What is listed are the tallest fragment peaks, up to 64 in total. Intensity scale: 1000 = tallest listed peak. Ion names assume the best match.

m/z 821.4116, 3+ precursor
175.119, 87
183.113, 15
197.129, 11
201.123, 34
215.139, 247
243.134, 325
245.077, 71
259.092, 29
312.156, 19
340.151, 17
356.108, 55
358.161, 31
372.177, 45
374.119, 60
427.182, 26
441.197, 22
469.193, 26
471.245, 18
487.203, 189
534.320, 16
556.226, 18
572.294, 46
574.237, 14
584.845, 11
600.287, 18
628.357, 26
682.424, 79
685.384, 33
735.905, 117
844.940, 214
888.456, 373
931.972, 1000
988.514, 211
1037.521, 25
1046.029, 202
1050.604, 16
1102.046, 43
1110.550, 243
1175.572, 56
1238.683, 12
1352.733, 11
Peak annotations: {"175.119": "y1", "682.424": "y6", "534.320": "y10 2+", "584.845": "y11 2+", "628.357": "y12 2+", "685.384": "y13 2+", "735.905": "y14 2+", "844.940": "y16 2+", "888.456": "y17 2+", "931.972": "y18 2+", "988.514": "y19 2+", "1046.029": "y20 2+", "1110.550": "y21 2+", "243.134": "b2", "372.177": "b3", "487.203": "b4", "600.287": "b5", "1050.604": "y10-NH3", "1238.683": "y12-NH3", "1352.733": "y13-NH3", "1037.521": "y20-NH3 2+", "1102.046": "y21-NH3 2+", "469.193": "b4-H2O", "215.139": "a2", "572.294": "a5", "183.113": "int IS-H2O", "197.129": "int PV", "201.123": "int IS", "245.077": "int ED", "259.092": "int EE", "340.151": "int EDI-H2O", "356.108": "int EED-H2O", "358.161": "int EDI", "374.119": "int EED"}
Best match: LEEDISSSMTNSTAASRPPVTLR (very strong, 99%)
Modifications: none
Elemental formula: C101H172N30O39S
Mass error: +0.4 ppm
Share of listed intensity explained: 96%
Cleavages seen: 13 of 22
From protein: Poly(rC)-binding protein 2 (PCBP2, Q15366)
Protein positions: 79-101
Organism: Homo sapiens

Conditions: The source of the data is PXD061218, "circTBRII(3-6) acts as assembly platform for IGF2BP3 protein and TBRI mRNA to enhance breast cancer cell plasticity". Origin (species): Homo sapiens. Experimental condition: strain: MDA-MB-231; material: cell lysate; extract: RNA pull-down with biotinylated antisense probe, on-bead tryptic digest. For digestion, trypsin was used. For these measurements the instrument was Orbitrap Exploris 480 and fragmentation was done by HCD.